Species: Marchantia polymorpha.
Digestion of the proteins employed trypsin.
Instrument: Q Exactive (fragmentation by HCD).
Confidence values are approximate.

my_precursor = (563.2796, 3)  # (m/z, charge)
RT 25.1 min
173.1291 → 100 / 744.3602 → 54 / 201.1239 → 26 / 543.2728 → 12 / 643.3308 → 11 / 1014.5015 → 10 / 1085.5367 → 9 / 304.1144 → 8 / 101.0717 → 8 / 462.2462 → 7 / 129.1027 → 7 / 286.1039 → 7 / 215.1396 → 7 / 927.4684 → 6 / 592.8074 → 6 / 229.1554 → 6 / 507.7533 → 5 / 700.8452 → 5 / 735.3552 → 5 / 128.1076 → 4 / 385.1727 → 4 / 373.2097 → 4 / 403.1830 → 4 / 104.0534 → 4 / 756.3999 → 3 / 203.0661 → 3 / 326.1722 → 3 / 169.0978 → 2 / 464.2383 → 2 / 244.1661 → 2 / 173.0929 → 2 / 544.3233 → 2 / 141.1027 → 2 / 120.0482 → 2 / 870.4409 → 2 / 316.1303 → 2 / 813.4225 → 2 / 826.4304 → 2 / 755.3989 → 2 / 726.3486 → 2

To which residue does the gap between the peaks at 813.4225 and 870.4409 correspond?
A residue mass of 57.0215, that of glycine (G), matches the observed gap of 57.0184.

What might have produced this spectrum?
1. TVSDTVASGGGPDRSGPK (confidence 99%)

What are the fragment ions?
y1-H2O (129.1027), a2 (173.1291), b2 (201.1239), internal SD (203.0661), y2 (244.1661), internal SDT-H2O (286.1039), internal SDT (304.1144), b4-H2O (385.1727), b4 (403.1830), y10++ (464.2383), y11++ (507.7533), y12++ (543.2728), y5 (544.3233), y13++ (592.8074), y14++ (643.3308), y15++ (700.8452), y16-H2O++ (735.3552), y16++ (744.3602), y7 (756.3999), y8 (813.4225), y9 (870.4409), y10 (927.4684), y11 (1014.5015), y12 (1085.5367)